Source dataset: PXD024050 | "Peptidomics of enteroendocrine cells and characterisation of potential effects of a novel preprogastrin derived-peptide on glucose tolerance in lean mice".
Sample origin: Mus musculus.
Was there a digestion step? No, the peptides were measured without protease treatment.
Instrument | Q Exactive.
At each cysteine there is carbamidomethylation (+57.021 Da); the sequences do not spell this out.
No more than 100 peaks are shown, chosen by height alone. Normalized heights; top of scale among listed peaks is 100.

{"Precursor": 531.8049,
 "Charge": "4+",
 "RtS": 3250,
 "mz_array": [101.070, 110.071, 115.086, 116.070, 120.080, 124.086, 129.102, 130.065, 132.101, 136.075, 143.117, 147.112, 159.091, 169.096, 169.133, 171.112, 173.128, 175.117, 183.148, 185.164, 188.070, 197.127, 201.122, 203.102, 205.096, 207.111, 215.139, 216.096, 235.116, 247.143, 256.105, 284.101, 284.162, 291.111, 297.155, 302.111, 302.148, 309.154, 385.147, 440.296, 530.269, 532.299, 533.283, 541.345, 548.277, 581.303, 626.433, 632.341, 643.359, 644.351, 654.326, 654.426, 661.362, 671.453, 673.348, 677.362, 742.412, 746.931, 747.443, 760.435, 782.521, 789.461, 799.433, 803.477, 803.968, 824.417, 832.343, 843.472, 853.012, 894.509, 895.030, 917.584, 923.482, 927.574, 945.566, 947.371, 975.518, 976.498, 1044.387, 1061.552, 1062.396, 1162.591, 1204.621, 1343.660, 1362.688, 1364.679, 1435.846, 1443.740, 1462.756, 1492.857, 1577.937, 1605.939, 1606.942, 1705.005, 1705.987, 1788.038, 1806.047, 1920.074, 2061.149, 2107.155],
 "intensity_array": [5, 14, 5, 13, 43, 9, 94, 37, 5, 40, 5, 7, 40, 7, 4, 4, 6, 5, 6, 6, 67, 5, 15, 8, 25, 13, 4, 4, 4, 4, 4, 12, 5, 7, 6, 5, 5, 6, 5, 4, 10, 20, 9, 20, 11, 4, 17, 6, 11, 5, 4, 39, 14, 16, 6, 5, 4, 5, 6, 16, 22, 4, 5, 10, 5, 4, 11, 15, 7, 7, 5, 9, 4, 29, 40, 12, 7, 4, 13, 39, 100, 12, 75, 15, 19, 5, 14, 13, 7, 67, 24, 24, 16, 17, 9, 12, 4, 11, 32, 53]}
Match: RGILTLKYPIEHGIITNW (confidence 0.90)
Modified residues: none | Precursor error: +0.6 ppm | Intensity explained: 20% | Cleavages seen: 7 of 17 | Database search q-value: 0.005 | Measured neutral mass: 2123.190 Da
Peak labels: Imm-H 110.071 | Imm-Y 136.075 | Imm-W 159.091 | y1 205.096 | y2-NH3 302.111 | b4 440.296 | b5 541.345 | y10-H2O^2+ 581.303 | a6 626.433 | b6 654.426 | b7 782.521 | b15^2+ 853.012 | b8-H2O 927.574 | y10-NH3 1162.591 | b15 1705.005 | b16-H2O 1788.038 | b16 1806.047